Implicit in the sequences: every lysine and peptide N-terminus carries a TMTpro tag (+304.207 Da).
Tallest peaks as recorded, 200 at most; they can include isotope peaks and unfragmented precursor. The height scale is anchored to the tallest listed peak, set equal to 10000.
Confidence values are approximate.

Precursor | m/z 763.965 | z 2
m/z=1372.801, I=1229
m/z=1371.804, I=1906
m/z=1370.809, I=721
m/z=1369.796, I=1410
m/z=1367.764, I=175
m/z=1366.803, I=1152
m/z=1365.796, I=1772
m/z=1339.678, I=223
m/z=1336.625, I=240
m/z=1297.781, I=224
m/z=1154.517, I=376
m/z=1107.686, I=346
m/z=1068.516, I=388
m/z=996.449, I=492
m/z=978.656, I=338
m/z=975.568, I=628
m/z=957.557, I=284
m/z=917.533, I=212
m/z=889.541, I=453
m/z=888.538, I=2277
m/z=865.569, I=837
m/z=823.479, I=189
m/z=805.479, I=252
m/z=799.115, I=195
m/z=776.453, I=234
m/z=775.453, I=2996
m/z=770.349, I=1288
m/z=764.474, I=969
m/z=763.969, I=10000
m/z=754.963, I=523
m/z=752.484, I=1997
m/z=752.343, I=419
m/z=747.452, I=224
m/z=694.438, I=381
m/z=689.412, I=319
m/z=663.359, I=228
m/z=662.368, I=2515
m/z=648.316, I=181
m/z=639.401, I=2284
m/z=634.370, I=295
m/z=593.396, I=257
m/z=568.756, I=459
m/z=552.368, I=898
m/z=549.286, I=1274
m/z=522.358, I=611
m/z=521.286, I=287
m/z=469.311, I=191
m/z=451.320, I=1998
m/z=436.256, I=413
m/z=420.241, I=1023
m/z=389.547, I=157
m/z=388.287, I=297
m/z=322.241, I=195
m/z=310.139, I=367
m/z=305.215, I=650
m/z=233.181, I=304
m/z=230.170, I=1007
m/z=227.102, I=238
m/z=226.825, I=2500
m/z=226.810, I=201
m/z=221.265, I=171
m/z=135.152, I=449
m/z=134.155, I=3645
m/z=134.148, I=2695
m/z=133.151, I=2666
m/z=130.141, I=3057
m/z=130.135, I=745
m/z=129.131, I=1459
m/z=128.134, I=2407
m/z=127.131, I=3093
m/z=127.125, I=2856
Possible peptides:
1. DELIISTK [very high, 99%]
PTMs: only the fixed ones
Calculated mass: 1525.9213 Da
Bond coverage: 7 of 7
Residues the ladder does not order: none
Fragment ions: 127.125 (reporter ion), 127.131 (reporter ion), 128.134 (reporter ion), 129.131 (reporter ion), 130.135 (reporter ion), 130.141 (reporter ion), 133.151 (reporter ion), 134.148 (reporter ion), 134.155 (reporter ion), 135.152 (reporter ion), 305.215 (cleaved tag), 420.241 (b1), 451.320 (y1), 521.286 (a2), 549.286 (b2), 552.368 (y2), 634.370 (a3), 639.401 (y3), 662.368 (b3), 752.484 (y4), 754.963 (precursor-H2O²⁺), 763.969 (precursor²⁺), 764.474 (precursor²⁺ iso1), 775.453 (b4), 776.453 (b4 iso1), 865.569 (y5), 888.538 (b5), 889.541 (b5 iso1), 957.557 (b6-H2O), 975.568 (b6), 978.656 (y6), 1107.686 (y7)

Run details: Enzyme: trypsin. The experiment used Orbitrap Fusion Lumos as its mass spectrometer.